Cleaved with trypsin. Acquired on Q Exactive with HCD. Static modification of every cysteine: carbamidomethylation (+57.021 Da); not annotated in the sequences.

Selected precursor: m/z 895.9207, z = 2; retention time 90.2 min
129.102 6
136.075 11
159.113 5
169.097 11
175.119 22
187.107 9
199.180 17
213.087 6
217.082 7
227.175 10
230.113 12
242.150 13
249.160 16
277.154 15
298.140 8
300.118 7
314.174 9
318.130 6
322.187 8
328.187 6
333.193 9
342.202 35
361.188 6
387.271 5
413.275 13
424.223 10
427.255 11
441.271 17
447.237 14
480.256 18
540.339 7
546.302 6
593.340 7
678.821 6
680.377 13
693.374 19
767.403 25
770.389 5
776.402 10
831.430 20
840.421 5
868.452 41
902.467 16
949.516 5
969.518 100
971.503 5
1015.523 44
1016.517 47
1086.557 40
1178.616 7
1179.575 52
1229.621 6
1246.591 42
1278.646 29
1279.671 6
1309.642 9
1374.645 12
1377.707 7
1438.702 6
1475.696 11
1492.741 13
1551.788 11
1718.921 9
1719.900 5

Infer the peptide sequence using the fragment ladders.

For the precursor at m/z 895.9207 in charge state 2+, the neutral mass is 1789.827 Da.

y ladder, starting at 19.018 for water plus a proton, read from the C-terminus:
y1 175.119: +156.101 = R
y2 322.187: +147.068 = F
y4 480.256: +158.069 = maybe A + S, or G + T; order not shown
y5 593.340: +113.084 = L/I
y6 680.377: +87.037 = S
y7 767.403: +87.026 = S
y8 868.452: +101.049 = T
y9 1015.523: +147.071 = F
y10 1086.557: +71.034 = A
y11 1246.591: +160.034 = C(+57.02)
y12 1374.645: +128.054 = Q
y13 1475.696: +101.051 = T
MH+ minus the last y ion: 315.14 = maybe E + W; order not shown

What the steps support is [315.14]TQCAFTSSL[158.069]FR; they leave the rest open. Leu and Ile weigh the same, so both are written L.

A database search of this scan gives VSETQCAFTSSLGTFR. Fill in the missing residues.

315.14: VSE, 315.143 by calculation
158.069: GT, 158.069 by calculation
Its calculated mass is 1789.830 Da, and the precursor gives 1789.827.

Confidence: almost certain, 99%
Fragment assignments: 159.11 a2, 169.10 b2-H2O, 175.12 y1, 187.11 b2, 298.14 b3-H2O, 300.12 internal SET-H2O, 318.13 internal SET, 322.19 y2, 480.26 y4, 593.34 y5, 678.82 y12-H2O(2+), 680.38 y6, 767.40 y7, 868.45 y8, 1015.52 y9, 1086.56 y10, 1246.59 y11, 1374.65 y12, 1475.70 y13